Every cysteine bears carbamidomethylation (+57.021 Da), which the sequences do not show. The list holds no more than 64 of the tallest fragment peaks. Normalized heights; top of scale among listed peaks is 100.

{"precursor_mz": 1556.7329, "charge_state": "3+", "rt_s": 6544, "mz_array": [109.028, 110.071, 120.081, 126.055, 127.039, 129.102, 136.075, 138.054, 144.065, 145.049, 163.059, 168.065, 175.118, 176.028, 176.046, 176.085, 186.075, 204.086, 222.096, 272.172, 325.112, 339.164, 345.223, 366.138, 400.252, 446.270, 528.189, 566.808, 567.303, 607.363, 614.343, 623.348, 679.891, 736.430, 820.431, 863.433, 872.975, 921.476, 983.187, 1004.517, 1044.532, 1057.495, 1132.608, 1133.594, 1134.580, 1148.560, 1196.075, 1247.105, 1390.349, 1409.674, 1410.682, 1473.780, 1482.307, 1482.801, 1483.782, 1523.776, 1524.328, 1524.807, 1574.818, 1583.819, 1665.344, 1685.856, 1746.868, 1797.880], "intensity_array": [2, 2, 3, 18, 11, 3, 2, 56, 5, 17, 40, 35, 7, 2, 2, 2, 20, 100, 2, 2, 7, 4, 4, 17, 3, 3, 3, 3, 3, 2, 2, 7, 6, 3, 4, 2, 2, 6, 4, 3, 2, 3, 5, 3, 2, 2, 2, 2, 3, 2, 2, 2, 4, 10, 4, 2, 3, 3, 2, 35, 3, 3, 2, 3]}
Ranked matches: {"LSLHRPALEDLLLGSEAN(HexNAc2Hex8)LTCTLTGLR selected as M+2": 0.90}
Modifications: an N-glycan of composition HexNAc2Hex8 on N18
Molecular formula: C192H325N39O91S
Monoisotopic mass: 4665.1723 Da
Intensity explained: 65%
Bond coverage: 11 of 26
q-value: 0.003
Observed mass: 4667.177 Da (M+2 peak)
Residues the ladder does not order: L1-R5, P6-D10, G14-E16, A17-L19, C21-L23, G25-L26
Peaks accounted for:
- 175.118: y1
- 345.223: y3
- 446.270: y4
- 820.431: y7
- 921.476: y8
- 607.363: b5
- 1132.608: b10
- 566.808: b10 2+
- 623.348: b11 2+
- 679.891: b12 2+
- 736.430: b13 2+
- 872.975: b16 2+
- 614.343: b11-H2O 2+
- 138.054: HexNAc fragment
- 144.065: HexNAc fragment
- 168.065: HexNAc-2H2O
- 186.075: HexNAc-H2O
- 204.086: HexNAc
- 366.138: HexHexNAc
- 528.189: Hex2HexNAc
- 1482.307: Y0 2+
- 1583.819: Y1 2+
- 110.071: H immonium
- 1482.801: Y0 2+ M+1

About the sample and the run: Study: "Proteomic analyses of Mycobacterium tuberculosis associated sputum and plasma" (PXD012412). Organisms in this study: Mycobacterium tuberculosis and Homo sapiens. Proteins digested by filter-aided sample preparation (FASP) with trypsin; shotgun LC-MS/MS on an Ultimate 3000 nano-LC coupled to a Q Exactive mass spectrometer, data-dependent acquisition. Conditions of this sample: extract: FASP tryptic digest. Cleavage enzyme: trypsin. Peptides were fragmented with HCD and the spectra were recorded on Q Exactive.